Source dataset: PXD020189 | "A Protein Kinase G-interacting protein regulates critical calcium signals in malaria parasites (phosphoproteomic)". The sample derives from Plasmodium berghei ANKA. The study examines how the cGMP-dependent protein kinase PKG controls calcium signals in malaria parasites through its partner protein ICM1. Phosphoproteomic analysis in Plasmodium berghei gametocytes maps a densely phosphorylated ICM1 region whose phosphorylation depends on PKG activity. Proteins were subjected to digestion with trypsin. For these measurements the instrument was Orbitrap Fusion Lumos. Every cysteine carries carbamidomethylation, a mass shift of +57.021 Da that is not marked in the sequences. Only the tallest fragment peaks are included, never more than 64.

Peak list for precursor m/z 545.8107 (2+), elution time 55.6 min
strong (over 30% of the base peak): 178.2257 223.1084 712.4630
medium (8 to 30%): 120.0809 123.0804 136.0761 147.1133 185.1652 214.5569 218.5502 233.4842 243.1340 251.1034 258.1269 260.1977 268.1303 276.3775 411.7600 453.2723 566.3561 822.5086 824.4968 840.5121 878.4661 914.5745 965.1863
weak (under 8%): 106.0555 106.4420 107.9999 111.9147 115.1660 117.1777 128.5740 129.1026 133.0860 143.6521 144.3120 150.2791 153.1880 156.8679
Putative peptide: SYQPILEIK
Estimated confidence: 98%
Elemental formula: C51H83N11O15
Backbone bonds with an ion: 4 of 8
Protein's organism: Plasmodium berghei
Order not shown by the fragments: S1-Y2, P4-E7
Fragment annotation: 223.1084 (a_2); 712.4630 (y_6); 453.2723 (int PILE); 251.1034 (b_2); 411.7600 (y_7-H2O²⁺); 260.1977 (y_2); 136.0761 (immonium Y); 147.1133 (y_1); 822.5086 (y_7-H2O); 566.3561 (int PILEI); 243.1340 (int LE); 129.1026 (y_1-H2O)